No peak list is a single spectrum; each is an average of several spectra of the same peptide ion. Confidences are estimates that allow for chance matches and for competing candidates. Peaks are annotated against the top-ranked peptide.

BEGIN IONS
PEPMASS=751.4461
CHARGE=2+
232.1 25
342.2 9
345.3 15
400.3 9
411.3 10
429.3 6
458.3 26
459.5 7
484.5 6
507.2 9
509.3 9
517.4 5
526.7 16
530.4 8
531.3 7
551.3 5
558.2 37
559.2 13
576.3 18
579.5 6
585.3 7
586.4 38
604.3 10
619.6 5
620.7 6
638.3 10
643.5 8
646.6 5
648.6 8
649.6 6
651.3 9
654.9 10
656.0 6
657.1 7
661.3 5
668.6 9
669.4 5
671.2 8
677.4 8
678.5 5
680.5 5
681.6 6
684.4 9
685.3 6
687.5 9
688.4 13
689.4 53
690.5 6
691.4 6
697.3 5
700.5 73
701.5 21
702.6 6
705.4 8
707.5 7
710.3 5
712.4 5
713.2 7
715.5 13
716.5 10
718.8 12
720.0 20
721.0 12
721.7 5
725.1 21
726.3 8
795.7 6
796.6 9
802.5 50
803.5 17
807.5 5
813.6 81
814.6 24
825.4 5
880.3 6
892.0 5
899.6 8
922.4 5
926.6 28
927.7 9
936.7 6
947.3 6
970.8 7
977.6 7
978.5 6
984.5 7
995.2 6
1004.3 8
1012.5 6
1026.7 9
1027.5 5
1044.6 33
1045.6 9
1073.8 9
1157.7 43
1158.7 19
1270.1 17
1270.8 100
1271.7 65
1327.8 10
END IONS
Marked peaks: y2 at 232.1, y3 at 345.3, y4 at 458.3, y5 at 586.4, y6 at 700.5, y7 at 813.6, y8 at 926.6, y9 at 1073.8, y12 2+ at 687.5, b3 at 342.2, b4 at 429.3, b5 at 576.3, b6 at 689.4, b7 at 802.5, b9 at 1044.6, b10 at 1157.7, b11 at 1270.8, b12 at 1327.8, b4-H2O at 411.3, b8-NH3 at 899.6, y4 isotope at 459.5, b6 isotope at 690.5, y6 isotope at 701.5, b7 isotope at 803.5, y7 isotope at 814.6, y8 isotope at 927.7, b9 isotope at 1045.6, b10 isotope at 1158.7, b11 isotope at 1271.7
Putative peptide: QGK[Dimethyl]SFILNQLLGR
ID confidence: secure
Also possible: none in contention
Molecular formula: C68H116N20O18
Monoisotopic mass: 1500.8776 Da
Intensity explained: 58%
Bond coverage: 11 of 12
Order not shown by the fragments: G2-K3

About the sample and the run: Species: Arabidopsis thaliana. The peptide ions were fragmented by CID. Expect fragment mass errors of up to 0.5 m/z.